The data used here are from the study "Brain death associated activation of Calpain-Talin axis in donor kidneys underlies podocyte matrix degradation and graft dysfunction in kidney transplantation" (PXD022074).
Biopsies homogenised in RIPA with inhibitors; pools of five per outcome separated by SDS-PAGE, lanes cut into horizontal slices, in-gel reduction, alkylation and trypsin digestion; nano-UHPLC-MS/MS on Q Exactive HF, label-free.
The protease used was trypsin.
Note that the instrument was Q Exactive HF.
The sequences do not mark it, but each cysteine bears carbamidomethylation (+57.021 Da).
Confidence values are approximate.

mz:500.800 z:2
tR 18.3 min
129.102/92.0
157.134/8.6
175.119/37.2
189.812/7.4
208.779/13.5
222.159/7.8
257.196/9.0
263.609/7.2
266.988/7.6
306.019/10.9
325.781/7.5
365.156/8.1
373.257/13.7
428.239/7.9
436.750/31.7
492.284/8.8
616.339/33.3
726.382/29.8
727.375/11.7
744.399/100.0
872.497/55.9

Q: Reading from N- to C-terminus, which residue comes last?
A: R = arginine.

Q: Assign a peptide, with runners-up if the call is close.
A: KKQQDVVR (0.99)

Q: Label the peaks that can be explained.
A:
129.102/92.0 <?>
157.134/8.6 <?>
175.119/37.2 <y1>
189.812/7.4 <?>
208.779/13.5 <?>
222.159/7.8 <?>
257.196/9.0 <b2>
263.609/7.2 <?>
266.988/7.6 <?>
306.019/10.9 <?>
325.781/7.5 <?>
365.156/8.1 <?>
373.257/13.7 <y3>
428.239/7.9 <y7-17^2+>
436.750/31.7 <y7^2+>
492.284/8.8 <parent-17^2+>
616.339/33.3 <y5>
726.382/29.8 <y6-18>
727.375/11.7 <y6-17>
744.399/100.0 <y6>
872.497/55.9 <y7>

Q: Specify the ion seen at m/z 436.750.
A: m/z 436.750 is assigned as y7^2+, that is, the last 7 residues (KQQDVVR), charge 2+.

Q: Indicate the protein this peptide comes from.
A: SH3 domain-binding glutamic acid-rich-like protein 2 (SH3BGRL2, Q9UJC5), residues 18 to 25.

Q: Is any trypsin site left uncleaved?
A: 2: after K1 and K2.